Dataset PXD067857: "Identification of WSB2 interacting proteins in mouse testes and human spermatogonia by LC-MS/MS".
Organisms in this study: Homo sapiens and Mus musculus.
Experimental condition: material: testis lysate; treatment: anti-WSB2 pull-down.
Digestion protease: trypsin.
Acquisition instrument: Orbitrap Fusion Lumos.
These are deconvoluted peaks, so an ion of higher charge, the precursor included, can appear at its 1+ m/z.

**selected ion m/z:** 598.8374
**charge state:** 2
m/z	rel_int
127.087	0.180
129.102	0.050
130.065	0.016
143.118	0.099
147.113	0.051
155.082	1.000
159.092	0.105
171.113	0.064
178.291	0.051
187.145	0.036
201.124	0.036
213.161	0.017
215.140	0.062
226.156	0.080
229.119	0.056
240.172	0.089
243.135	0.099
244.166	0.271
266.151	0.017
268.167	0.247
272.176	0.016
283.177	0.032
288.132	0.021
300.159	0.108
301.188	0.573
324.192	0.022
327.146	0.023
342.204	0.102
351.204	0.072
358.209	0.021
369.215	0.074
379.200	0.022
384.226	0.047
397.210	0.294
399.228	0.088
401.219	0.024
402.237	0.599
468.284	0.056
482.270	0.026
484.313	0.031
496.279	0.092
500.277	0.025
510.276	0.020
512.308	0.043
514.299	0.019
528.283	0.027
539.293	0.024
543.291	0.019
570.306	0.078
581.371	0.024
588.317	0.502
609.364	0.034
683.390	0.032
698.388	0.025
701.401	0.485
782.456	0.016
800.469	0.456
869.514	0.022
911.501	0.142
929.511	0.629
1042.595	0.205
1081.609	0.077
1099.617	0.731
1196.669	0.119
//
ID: PGIEVLWTGPK
Posterior probability: 99%
PTMs: none
Formula: C57H89N13O15
Error: +0.1 ppm
Explained intensity: 95%
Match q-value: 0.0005
Cleavage: one end was not made by the enzyme
Residues whose order the peaks leave open: none
Fragment ions: 127.087: a2, 129.102: y1-H2O, 143.118: int GI-CO, 147.113: y1, 155.082: b2, 159.092: imm W, 171.113: int GI, 201.124: int EV-CO, 213.161: int VL, 215.140: int IE-CO, 226.156: y2-H2O, 229.119: int EV, 240.172: a3, 243.135: int IE, 244.166: y2, 268.167: b3, 283.177: y3-H2O, 300.159: int GIE, 301.188: y3, 324.192: int IEV-H2O, 342.204: int IEV, 351.204: y6^2, 369.215: a4, 379.200: b4-H2O, 384.226: y4-H2O, 397.210: b4, 399.228: int GIEV, 401.219: int LWT, 402.237: y4, 468.284: a5, 496.279: b5, 528.283: int EVLW, 570.306: y5-H2O, 581.371: a6, 588.317: y5, 609.364: b6, 683.390: y6-H2O, 701.401: y6, 782.456: y7-H2O, 800.469: y7, 911.501: y8-H2O, 929.511: y8, 1042.595: y9, 1081.609: y10-H2O, 1099.617: y10, 1196.669: p